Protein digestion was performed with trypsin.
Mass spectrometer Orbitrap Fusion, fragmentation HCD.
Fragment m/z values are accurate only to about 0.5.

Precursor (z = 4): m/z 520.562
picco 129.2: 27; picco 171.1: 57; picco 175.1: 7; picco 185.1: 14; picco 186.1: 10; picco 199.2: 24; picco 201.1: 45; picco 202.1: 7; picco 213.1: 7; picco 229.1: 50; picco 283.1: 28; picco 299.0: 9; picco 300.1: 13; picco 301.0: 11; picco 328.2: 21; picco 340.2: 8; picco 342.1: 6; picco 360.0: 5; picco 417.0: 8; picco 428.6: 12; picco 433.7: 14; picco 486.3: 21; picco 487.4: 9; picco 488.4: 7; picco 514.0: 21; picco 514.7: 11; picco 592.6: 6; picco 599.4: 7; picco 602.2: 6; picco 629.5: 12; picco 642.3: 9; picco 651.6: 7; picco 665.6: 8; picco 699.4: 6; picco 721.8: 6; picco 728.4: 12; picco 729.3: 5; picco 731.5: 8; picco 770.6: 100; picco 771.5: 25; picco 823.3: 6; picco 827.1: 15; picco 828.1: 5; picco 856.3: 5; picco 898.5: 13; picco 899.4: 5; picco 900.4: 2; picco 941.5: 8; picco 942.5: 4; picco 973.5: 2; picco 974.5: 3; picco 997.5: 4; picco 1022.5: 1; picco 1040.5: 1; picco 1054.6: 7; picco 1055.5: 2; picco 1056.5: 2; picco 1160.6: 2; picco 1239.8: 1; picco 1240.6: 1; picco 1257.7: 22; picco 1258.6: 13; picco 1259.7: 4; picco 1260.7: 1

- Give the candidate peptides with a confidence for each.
  VVEVIPGKPYVGLELPNKK
Assignment confidence: 0.99

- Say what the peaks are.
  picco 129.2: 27 y1-H2O or y2-H2O²⁺; picco 171.1: 57 a2; picco 175.1: 7 ?; picco 185.1: 14 ?; picco 186.1: 10 ?; picco 199.2: 24 b2; picco 201.1: 45 ?; picco 202.1: 7 ?; picco 213.1: 7 ?; picco 229.1: 50 ?; picco 283.1: 28 ?; picco 299.0: 9 ?; picco 300.1: 13 a3 or y5²⁺; picco 301.0: 11 ?; picco 328.2: 21 b3; picco 340.2: 8 ?; picco 342.1: 6 ?; picco 360.0: 5 ?; picco 417.0: 8 ?; picco 428.6: 12 ?; picco 433.7: 14 ?; picco 486.3: 21 y4; picco 487.4: 9 y4 M+1; picco 488.4: 7 ?; picco 514.0: 21 y14³⁺; picco 514.7: 11 ?; picco 592.6: 6 ?; picco 599.4: 7 y5; picco 602.2: 6 ?; picco 629.5: 12 y11²⁺; picco 642.3: 9 ?; picco 651.6: 7 ?; picco 665.6: 8 ?; picco 699.4: 6 ?; picco 721.8: 6 y13²⁺; picco 728.4: 12 y6; picco 729.3: 5 y6 M+1; picco 731.5: 8 ?; picco 770.6: 100 y14²⁺; picco 771.5: 25 ?; picco 823.3: 6 ?; picco 827.1: 15 y15²⁺; picco 828.1: 5 ?; picco 856.3: 5 ?; picco 898.5: 13 y8; picco 899.4: 5 y8 M+1; picco 900.4: 2 ?; picco 941.5: 8 ?; picco 942.5: 4 ?; picco 973.5: 2 ?; picco 974.5: 3 ?; picco 997.5: 4 y9; picco 1022.5: 1 ?; picco 1040.5: 1 ?; picco 1054.6: 7 ?; picco 1055.5: 2 ?; picco 1056.5: 2 ?; picco 1160.6: 2 y10; picco 1239.8: 1 ?; picco 1240.6: 1 ?; picco 1257.7: 22 y11; picco 1258.6: 13 y11 M+1; picco 1259.7: 4 ?; picco 1260.7: 1 ?

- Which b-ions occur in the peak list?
  b2 and b3.

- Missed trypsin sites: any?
  The missed-cleavage count is 1, with no cut after K18.

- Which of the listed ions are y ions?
  y4, y5, y6, y8, y9, y10, y11, y13, y14 and y15.

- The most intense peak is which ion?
  The signal at m/z 770.6 is annotated y14²⁺: the last 14 residues (PGKPYVGLELPNKK), charge 2+.